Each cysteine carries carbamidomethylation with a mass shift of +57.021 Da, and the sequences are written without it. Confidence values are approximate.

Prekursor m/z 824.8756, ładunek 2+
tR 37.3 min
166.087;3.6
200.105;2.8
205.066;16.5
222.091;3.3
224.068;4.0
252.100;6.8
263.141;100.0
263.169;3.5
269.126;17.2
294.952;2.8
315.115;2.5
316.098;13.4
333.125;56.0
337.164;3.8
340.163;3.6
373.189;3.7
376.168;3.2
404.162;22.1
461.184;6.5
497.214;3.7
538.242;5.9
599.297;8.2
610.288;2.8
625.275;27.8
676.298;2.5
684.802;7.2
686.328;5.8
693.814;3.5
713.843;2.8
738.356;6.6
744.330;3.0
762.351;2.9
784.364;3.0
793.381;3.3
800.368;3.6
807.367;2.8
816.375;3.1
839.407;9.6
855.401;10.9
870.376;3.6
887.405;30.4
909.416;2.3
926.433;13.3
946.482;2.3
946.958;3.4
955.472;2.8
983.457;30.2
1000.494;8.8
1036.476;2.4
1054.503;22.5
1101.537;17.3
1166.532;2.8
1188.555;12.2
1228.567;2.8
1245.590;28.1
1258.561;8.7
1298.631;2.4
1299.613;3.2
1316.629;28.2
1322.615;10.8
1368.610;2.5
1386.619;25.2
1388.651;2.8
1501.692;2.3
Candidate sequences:
  M[Oxidation]GQAGSTISNSHAQPF (confidence 99%)
Molecular formula: C68H105N21O25S | Calculated monoisotopic mass: 1647.7311 Da | Mass error: +3.4 ppm | Intensity explained: 74% | Species: Homo sapiens | Precursor neutral mass: 1647.737 Da | Stretches of unproven order: M1-G2, H12-A13
Ion assignments: {"y1": 166.087, "y2": 263.141, "y5": 599.297, "y6": 686.328, "y7": 800.368, "y8": 887.405, "y9": 1000.494, "y10": 1101.537, "y12": 1245.590, "y13": 1316.629, "b2": 205.066, "b3": 333.125, "b4": 404.162, "b5": 461.184, "b8": 762.351, "b13": 1258.561, "b14": 1386.619, "b14++": 693.814, "y3-H2O": 373.189, "y8-NH3": 870.376, "y9-NH3": 983.457, "y12-NH3": 1228.567, "y13-H2O": 1298.631, "y13-NH3": 1299.613, "y14-H2O++": 713.843, "b3-CH4SO": 269.126, "b3-H2O": 315.115, "b3-NH3": 316.098, "b4-CH4SO": 340.163, "b8-H2O": 744.330, "b14-CH4SO": 1322.615, "b14-H2O": 1368.610, "b14-H2O++": 684.802, "a4": 376.168, "int. QA": 200.105, "int. HAQ": 337.164}

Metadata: The sample under study is from Homo sapiens. The data were collected using HCD fragmentation.